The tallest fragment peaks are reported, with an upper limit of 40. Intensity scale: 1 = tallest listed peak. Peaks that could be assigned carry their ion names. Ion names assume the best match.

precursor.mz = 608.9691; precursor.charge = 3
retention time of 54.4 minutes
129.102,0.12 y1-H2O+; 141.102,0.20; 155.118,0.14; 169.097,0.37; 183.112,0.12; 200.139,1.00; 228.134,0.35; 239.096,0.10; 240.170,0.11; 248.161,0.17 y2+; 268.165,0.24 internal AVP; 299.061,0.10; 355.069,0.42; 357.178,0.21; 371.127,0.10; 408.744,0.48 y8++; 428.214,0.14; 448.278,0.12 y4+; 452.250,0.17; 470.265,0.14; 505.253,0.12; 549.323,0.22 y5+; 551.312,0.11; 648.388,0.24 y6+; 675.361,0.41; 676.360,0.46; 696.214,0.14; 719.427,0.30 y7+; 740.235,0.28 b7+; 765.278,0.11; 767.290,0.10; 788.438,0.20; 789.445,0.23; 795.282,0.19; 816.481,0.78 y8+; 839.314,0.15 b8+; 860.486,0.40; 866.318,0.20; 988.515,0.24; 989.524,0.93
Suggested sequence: ASITADQVAVPAVTTVTK plus an iron(III) ion in place of three protons (+52.911 Da), site not determined
Match confidence: tentative
Alternatives: none close
Neutral mass: 1823.885 Da

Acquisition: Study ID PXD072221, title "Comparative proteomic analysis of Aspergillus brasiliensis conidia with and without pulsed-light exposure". The specimen is from Aspergillus brasiliensis CBS 101740. Conditions of this sample: strain: CBS 101740; material: conidia; treatment: untreated control; dose: 0 J/cm2. The digest was prepared with trypsin. Acquisition instrument: Q Exactive HF.